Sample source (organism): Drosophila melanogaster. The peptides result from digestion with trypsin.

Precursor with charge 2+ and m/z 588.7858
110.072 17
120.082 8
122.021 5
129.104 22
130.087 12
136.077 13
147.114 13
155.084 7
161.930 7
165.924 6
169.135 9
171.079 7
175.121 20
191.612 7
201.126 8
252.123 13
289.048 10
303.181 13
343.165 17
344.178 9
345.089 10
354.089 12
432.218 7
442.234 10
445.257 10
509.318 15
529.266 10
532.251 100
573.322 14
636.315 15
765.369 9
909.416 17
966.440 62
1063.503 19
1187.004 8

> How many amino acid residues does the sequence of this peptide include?
The peptide has 11 residues.

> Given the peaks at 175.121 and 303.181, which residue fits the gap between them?
A gap of 128.060 fits glutamine (Q), residue mass 128.059.

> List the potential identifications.
IPGGSEGFEQR (0.99)

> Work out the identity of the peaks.
120.082 Imm-F | 155.084 int(PG) | 175.121 y1 | 303.181 y2 | 532.251 y10++ | 636.315 y5 | 765.369 y6 | 909.416 y8 | 966.440 y9 | 1063.503 y10

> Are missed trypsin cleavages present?
No, none.

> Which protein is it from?
Uncharacterized protein, isoform C (Dmel\CG14434, X2JAQ5), residues 46 to 56 (other genes whose proteins hold it: 1).